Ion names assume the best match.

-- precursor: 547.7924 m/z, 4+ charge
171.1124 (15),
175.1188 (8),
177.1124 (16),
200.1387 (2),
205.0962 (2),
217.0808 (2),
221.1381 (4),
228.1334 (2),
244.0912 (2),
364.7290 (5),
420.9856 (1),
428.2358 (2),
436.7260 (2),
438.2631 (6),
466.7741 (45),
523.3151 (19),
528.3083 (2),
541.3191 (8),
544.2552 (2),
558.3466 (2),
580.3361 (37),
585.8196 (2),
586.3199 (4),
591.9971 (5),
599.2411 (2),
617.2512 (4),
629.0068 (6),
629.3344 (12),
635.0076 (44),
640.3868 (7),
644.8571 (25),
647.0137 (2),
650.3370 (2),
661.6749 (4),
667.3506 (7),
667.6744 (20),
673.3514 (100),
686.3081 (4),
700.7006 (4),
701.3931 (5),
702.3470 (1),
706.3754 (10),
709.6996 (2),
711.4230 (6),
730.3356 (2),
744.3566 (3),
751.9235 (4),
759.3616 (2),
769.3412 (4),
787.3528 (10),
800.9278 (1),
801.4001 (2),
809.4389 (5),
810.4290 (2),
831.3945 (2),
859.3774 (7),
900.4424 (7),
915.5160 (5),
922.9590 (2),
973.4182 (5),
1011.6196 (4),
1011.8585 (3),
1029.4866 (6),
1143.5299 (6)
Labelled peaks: 175.1188: y1 | 558.3466: y4 | 364.7290: y6++ | 438.2631: y7++ | 466.7741: y8++ | 523.3151: y9++ | 580.3361: y10++ | 644.8571: y11++ | 701.3931: y12++ | 751.9235: y13++ | 809.4389: y14++ | 591.9971: y15+++ | 635.0076: y16+++ | 673.3514: y17+++ | 706.3754: y18+++ | 171.1124: b2 | 686.3081: b6 | 787.3528: b7 | 900.4424: b8 | 1029.4866: b9 | 1143.5299: b10 | 428.2358: y3-NH3 | 541.3191: y4-NH3 | 640.3868: y5-NH3 | 711.4230: y6-NH3 | 915.5160: y8-NH3 | 800.9278: y14-NH3++ | 769.3412: b7-H2O | 759.3616: a7 | 200.1387: int NL-CO | 205.0962: int GF | 217.0808: int DT | 228.1334: int NL | 244.0912: int EN
Leading candidate: AVDERDTLENLGFAVLNRR (0.99)
Modified residues: none
Molecular formula: C93H154N30O31
Mass error: +0.4 ppm
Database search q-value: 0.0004
From protein: Peptidase, M16 family (CCNA_02721, A0A0H3CCX1)
Organism: Caulobacter vibrioides
Measured neutral mass: 2187.140 Da
Stretches of unproven order: A14-V15, L16-R18

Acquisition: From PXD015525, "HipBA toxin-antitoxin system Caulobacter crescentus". Species sampled: Caulobacter vibrioides NA1000. Sample details: strain: NA1000; material: cells; genotype: wild type; time: exponential phase; medium: PYE; extract: SCX fraction, IMAC phosphopeptide enrichment. The proteins were cleaved with trypsin. Data were collected with HCD fragmentation on Q Exactive.